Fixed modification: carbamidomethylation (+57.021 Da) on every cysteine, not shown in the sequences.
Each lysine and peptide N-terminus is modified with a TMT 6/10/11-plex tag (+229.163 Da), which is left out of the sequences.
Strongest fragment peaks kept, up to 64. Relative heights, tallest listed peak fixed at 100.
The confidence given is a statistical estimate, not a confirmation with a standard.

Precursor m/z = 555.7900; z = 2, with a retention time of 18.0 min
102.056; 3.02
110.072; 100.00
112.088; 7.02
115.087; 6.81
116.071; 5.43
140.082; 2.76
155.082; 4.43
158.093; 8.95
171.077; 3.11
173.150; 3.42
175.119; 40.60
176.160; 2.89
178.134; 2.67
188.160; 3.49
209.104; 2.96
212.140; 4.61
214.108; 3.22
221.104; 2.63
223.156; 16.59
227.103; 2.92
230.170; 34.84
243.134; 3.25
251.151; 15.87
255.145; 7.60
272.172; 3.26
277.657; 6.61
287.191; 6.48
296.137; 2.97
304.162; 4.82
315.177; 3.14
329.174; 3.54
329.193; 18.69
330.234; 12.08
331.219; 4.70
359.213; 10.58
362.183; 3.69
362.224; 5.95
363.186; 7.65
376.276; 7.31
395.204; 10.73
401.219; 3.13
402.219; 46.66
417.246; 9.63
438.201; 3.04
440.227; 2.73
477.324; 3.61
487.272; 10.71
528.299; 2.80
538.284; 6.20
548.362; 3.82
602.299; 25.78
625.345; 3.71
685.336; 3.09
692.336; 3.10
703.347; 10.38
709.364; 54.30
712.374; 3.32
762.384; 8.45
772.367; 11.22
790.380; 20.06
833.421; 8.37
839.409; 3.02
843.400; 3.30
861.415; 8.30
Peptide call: GDPGPEGPR, very likely
PTMs: only the fixed ones; Formula: C44[13C]4H76N13[15N]O16; Calculated mass: 1109.5668 Da; Source protein: Collagen alpha-2(VI) chain (Col6a2, Q02788); Protein positions: 460-468; Taxon: Mus musculus; Neutral mass: 1109.565 Da
Fragment ions:
| m/z | ion |
|---|---|
| 709.364 | y7 |
| 402.219 | b2 |
| 175.119 | y1 |
| 230.170 | cleaved tag |
| 329.193 | y3 |
| 158.093 | y1-NH3 |
| 255.145 | y2-NH3 |
| 112.088 | imm R-NH3 |
| 287.191 | b1 |
| 538.284 | b4-H2O |
| 272.172 | y2 |
| 692.336 | y7-NH3 |
| 438.201 | int(PGPEG) |
| 102.056 | imm E |
| 839.409 | b7 |
| 440.227 | y4-H2O |

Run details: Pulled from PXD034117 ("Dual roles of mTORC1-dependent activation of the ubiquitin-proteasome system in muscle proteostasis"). The material is from Mus musculus. Gastrocnemius or tibialis anterior lysed in SDC, trypsin digested, TMT 10-plex labeled, high-pH fractionated into 12 fractions; nanoLC (EASY-nLC 1000, C18, 90 min gradient) on Q Exactive HF, HCD. Sample details: material: skeletal muscle. enzyme=trypsin. For these measurements the instrument was Q Exactive HF.